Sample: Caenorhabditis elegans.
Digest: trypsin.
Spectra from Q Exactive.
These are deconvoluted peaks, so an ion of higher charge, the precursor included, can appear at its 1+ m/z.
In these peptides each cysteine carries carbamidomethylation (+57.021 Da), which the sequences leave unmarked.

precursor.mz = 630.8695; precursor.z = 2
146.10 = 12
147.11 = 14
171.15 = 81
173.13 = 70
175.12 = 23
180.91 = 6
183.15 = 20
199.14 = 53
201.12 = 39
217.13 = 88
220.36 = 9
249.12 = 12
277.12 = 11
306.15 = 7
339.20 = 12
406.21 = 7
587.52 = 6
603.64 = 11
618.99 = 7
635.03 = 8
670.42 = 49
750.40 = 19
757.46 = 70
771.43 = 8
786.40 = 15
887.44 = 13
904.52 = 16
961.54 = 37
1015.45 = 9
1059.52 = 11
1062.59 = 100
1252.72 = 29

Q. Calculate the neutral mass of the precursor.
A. The value is 1259.724 Da, the product of (m/z − 1.00728) and 2.

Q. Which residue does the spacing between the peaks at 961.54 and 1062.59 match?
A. The residue mass of threonine (T) is 101.05, which matches the gap of 101.05.

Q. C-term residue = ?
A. Arginine (R).

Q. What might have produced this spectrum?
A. VVTGFSPALTLR [almost certain]

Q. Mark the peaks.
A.
- y1 +R, 175.12
- y6, 670.42
- y7 +S, 757.46
- y8 +F, 904.52
- y9 +G, 961.54
- y10 +T, 1062.59
- b2 +VV, 199.14
- b4-H2O, 339.20
- a2, 171.15
- VT-CO internal, 173.13
- VT internal, 201.12
- TGF internal, 306.15

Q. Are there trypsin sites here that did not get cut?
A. Count: 0.

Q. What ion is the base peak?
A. At m/z 1062.59: y10, corresponding to the last 10 residues (TGFSPALTLR), charge 1+.

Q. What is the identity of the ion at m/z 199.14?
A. At m/z 199.14: b2, corresponding to the first 2 residues (VV), charge 1+.